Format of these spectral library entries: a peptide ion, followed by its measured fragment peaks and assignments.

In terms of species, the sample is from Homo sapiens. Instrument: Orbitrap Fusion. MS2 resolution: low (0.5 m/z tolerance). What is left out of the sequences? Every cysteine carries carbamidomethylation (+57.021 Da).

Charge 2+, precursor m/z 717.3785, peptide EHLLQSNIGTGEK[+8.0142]
136.1 / 19
137.1 / 17
155.1 / 14 = y1
185.1 / 13
221.1 / 28
239.1 / 9 = a2
249.1 / 78 = b2-H2O
250.1 / 19
251.1 / 11
267.1 / 100 = b2
268.1 / 10
341.2 / 14 = y3
362.1 / 38 = b3-H2O
363.1 / 8 = b3-H2O 13C
380.2 / 71 = b3
381.1 / 14 = b3 13C
442.2 / 12 = y4
493.2 / 9 = b4
499.2 / 36 = y5
500.2 / 8 = y5 13C
612.4 / 14 = y6
652.8 / 16 = y12²⁺
708.3 / 12
726.3 / 11 = y7
795.4 / 8 = y8-H2O
813.4 / 37 = y8
814.3 / 14 = y8 13C
828.4 / 12
874.5 / 11
875.4 / 12
923.4 / 12 = y9-H2O
924.4 / 23 = y9-NH3
925.4 / 10 = y9-NH3 13C
941.4 / 31 = y9
942.4 / 14 = y9 13C
975.5 / 8 = b9-NH3
1054.5 / 49 = y10
1055.5 / 27 = y10 13C
1167.6 / 45 = y11
1168.6 / 25 = y11 13C
Estimated confidence: secure

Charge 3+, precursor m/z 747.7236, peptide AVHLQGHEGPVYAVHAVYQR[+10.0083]
185.1 / 22 = y1
290.1 / 22 = b3-H2O
308.1 / 71 = b3
392.3 / 47 = y6²⁺
400.2 / 19
464.4 / 20
465.4 / 35 = b9²⁺
476.3 / 19 = y3
478.3 / 23
549.3 / 45 = b5
550.0 / 24
550.9 / 21
563.3 / 31 = b11²⁺
575.4 / 28 = y4
595.4 / 19
630.8 / 18
645.4 / 31
646.4 / 80 = y5
647.3 / 26 = y5 13C
676.4 / 28
680.5 / 35 = b13²⁺
691.1 / 21 = y18³⁺
699.4 / 22
730.4 / 29 = b14²⁺
739.0 / 62
743.0 / 20
783.4 / 100 = y6
784.5 / 38 = y6 13C
818.6 / 22 = y14²⁺
882.4 / 35 = y7
903.0 / 25
953.4 / 38 = y8
954.5 / 23 = y8 13C
955.5 / 19
987.3 / 19
988.5 / 20
1116.6 / 33 = y9
1117.6 / 21 = y9 13C
1125.4 / 21 = b11
1369.7 / 29 = y12
Estimated confidence: secure

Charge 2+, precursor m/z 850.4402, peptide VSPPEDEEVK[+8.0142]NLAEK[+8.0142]
155.1 / 4 = y1
185.1 / 6
213.1 / 7
243.1 / 4
266.1 / 4
284.1 / 6
297.2 / 3
298.1 / 5
326.2 / 5
355.2 / 4 = y3
389.2 / 4
439.1 / 4
455.2 / 8
462.1 / 4
507.3 / 6
566.3 / 4
580.2 / 3
582.2 / 4 = y5
623.4 / 4
656.3 / 5
671.6 / 4
689.5 / 4
709.0 / 19 = y12²⁺ or b13²⁺
748.2 / 5
748.9 / 6
757.6 / 100 = y13²⁺
796.3 / 5
800.7 / 5
832.4 / 5
833.5 / 3
841.1 / 3
932.4 / 3
1131.5 / 14
1132.5 / 10
1133.4 / 4
1157.5 / 5
1190.5 / 4 = y10
1193.5 / 4
1416.7 / 11 = y12 or b13
1417.6 / 8
Estimated confidence: secure